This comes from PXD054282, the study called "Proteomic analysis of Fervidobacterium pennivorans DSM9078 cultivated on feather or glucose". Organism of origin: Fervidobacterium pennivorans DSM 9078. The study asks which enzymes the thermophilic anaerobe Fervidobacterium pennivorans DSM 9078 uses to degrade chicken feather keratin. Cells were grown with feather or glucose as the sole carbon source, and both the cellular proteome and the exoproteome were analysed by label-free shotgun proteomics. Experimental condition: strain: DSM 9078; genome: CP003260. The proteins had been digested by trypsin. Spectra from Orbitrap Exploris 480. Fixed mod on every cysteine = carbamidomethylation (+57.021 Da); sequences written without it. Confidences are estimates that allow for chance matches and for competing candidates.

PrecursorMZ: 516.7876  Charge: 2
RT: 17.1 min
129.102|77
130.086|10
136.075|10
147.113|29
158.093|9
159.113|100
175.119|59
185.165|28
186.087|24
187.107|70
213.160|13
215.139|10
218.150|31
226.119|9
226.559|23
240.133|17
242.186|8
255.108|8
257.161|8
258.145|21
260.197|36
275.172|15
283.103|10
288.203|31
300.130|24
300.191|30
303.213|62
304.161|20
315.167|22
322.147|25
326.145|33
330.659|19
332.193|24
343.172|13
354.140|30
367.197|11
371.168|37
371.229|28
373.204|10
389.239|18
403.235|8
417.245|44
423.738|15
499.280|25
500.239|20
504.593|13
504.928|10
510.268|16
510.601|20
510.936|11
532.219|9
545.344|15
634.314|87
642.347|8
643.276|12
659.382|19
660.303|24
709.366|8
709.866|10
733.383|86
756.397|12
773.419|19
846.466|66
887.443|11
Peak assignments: 175.119 y1, 303.213 y2, 634.314 y5, 733.383 y6, 367.197 y6++, 846.466 y7, 423.738 y7++, 187.107 b2, 300.191 b3, 158.093 y1-NH3, 159.113 a2
Proposed sequence: SVIVSEDKR 98%
Calculated mass: 1031.5611 Da | Error: -0.5 ppm | Matched intensity: 37% | Backbone bonds with an ion: 5 of 8 | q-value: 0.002 | Cleavage: one end was not made by the enzyme